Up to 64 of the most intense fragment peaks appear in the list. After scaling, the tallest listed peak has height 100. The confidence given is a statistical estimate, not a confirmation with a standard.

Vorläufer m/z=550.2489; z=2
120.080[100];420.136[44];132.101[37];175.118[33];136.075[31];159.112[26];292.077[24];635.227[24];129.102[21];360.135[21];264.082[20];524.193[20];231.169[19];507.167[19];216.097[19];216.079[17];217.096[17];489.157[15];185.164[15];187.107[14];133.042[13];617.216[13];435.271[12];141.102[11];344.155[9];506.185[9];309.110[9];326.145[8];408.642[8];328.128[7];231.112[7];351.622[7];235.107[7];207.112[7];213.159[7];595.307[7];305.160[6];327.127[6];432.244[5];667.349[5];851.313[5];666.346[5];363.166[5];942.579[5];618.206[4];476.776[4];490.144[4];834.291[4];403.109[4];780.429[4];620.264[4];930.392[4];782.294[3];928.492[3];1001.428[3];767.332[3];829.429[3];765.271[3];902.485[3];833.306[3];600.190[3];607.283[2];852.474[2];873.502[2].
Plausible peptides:
  C[Carbamidomethyl]MQSQFSVL (firm)
Elemental formula: C46H74N12O15S2; Mass error: -0.5 ppm; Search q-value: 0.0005; Measured neutral mass: 1098.483 Da; Termini: one end was not made by the enzyme; Order not shown by the fragments: C1-M2
Peak annotations: 120.080 -> imm. F, 420.136 -> b3, 132.101 -> y1, 159.112 -> internal SV-CO, 292.077 -> b2, 635.227 -> b5, 264.082 -> a2, 231.169 -> y2, 507.167 -> b4, 216.097 -> internal QS, 217.096 -> internal FS-H2O, 489.157 -> b4-H2O, 187.107 -> internal SV, 133.042 -> a1, 617.216 -> b5-H2O, 344.155 -> internal QSQ, 326.145 -> internal QSQ-H2O, 235.107 -> internal FS, 207.112 -> internal FS-CO, 213.159 -> y2-H2O, 851.313 -> b7-H2O, 363.166 -> internal SQF, 490.144 -> b4-NH3, 403.109 -> b3-NH3, 782.294 -> b6, 765.271 -> b6-NH3

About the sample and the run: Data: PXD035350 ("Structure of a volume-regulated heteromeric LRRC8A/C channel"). The study's record names Homo sapiens and Mus musculus. The peptides come from proteins digested with trypsin. Mass spectrometer: Orbitrap Exploris 480.